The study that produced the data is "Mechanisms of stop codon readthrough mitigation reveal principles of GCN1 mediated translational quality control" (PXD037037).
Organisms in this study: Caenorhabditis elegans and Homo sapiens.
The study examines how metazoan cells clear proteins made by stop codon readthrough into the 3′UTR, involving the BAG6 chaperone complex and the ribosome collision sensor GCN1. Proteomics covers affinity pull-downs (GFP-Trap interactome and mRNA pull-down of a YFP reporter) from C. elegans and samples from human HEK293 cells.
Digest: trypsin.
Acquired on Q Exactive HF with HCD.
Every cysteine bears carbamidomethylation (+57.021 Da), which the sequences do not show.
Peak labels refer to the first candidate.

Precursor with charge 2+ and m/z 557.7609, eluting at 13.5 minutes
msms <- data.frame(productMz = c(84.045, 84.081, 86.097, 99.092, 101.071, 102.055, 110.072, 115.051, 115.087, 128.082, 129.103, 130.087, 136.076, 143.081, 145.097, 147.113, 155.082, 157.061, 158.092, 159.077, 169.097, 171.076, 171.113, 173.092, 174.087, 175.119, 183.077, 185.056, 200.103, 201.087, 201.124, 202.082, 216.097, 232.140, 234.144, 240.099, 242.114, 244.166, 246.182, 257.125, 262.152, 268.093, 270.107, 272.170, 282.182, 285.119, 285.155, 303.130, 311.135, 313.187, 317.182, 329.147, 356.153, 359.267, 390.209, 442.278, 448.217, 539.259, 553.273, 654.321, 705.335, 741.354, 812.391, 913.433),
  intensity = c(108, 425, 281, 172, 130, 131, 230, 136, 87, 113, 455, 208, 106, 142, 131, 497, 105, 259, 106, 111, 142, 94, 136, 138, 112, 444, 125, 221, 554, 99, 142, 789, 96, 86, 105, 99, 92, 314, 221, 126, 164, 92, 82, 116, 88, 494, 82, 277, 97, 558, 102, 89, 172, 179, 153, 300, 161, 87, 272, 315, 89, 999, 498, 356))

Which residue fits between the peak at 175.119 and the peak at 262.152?
Observed difference: 87.033. Matching residue: serine (S). Residue mass: 87.032.

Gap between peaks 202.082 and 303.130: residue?
The residue mass of threonine (T) is 101.048, which matches the gap of 101.048.

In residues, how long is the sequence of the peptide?
10 residues long.

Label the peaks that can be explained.
y1+ +R at 175.119, y2+ +S at 262.152, y3+ +Q at 390.209, y4+ +Y at 553.273, y5+ +T at 654.321, y6+ +S at 741.354, y7+ +A at 812.391, y8+ +T at 913.433, b2+ +SN at 202.082, b3+ +T at 303.130, y1-NH3+ at 158.092, y8-H2O++ at 448.217, b2-NH3+ at 185.056, b3-H2O+ at 285.119, b4-H2O+ at 356.153, a2+ at 174.087, internal TA-CO at 145.097, internal TA-H2O at 155.082, internal AS at 159.077, internal TA at 173.092, internal NT at 216.097, Imm-Q-NH3 at 84.045, Imm-Q at 101.071, Imm-Y at 136.076

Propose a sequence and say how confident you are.
SNTASTYQSR
Posterior probability: 99%

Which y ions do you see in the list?
y1, y2, y3, y4, y5, y6, y7 and y8.

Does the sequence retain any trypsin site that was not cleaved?
No missed sites.